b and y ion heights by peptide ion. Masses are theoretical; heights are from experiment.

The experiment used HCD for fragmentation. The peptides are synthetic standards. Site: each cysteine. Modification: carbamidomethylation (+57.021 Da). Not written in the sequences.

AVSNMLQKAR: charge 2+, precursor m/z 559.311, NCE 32
171.113 37 b2
175.119 36 y1
246.156 15 y2
258.145 9 b3
372.188 5 b4
373.721 6 y6(2+)
374.251 16 y3
430.742 15 y7(2+)
472.255 12 b9(2+)
474.258 87 y8(2+)
502.310 23 y4
503.228 6 b5
523.792 22 y9(2+)
615.394 47 y5
746.434 21 y6
860.477 19 y7
943.503 34 b9
947.509 100 y8

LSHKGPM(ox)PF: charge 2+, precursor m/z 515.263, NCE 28
166.086 1 y1
201.123 6 b2
263.139 100 y2
310.679 1 b6(2+)
338.182 9 b3
384.197 4 b7(2+)
410.174 2 y3
415.205 45 y7(2+)
432.723 7 b8(2+)
458.721 34 y8(2+)
466.277 8 b4
507.227 2 y4
523.299 4 b5
564.249 4 y5
620.352 1 b6
692.344 13 y6
767.387 29 b7
829.403 9 y7
916.435 4 y8

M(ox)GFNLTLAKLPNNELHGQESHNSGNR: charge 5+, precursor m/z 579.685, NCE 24
175.119 2 y1
205.064 14 b2
274.133 1 y5(2+)
342.662 4 y6(2+)
346.183 3 y3
352.133 12 b3
386.178 22 y7(2+)
408.182 14 y11(3+)
433.215 10 y4
445.876 16 y12(3+)
466.175 5 b4
488.891 1 y13(3+)
496.765 2 b9(2+)
526.905 2 y14(3+)
543.240 20 y10(2+)
547.258 17 y5
553.307 5 b10(2+)
564.919 1 y15(3+)
597.270 100 y16(3+)
603.982 3 b16(3+)
611.769 31 y11(2+)
634.965 32 y17(3+)
668.311 10 y12(2+)
677.663 15 y18(3+)
680.307 3 b6
701.342 14 y19(3+)
708.690 3 b19(3+)
737.700 1 b20(3+)
739.037 12 y20(3+)
772.719 16 y21(3+)
780.398 3 b14(2+)
789.854 1 y14(2+)
793.391 2 b7
810.414 3 y22(3+)
848.428 3 y23(3+)
864.428 3 b8
895.402 8 y16(2+)
951.944 2 y17(2+)

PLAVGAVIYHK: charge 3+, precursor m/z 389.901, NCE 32
147.113 37 y1
211.144 48 b2
280.663 16 y4(2+)
282.181 52 b3
284.172 100 y2
381.250 24 b4
438.271 45 b5
447.235 65 y3
509.308 55 b6
560.319 79 y4
659.388 22 y5
787.446 31 y7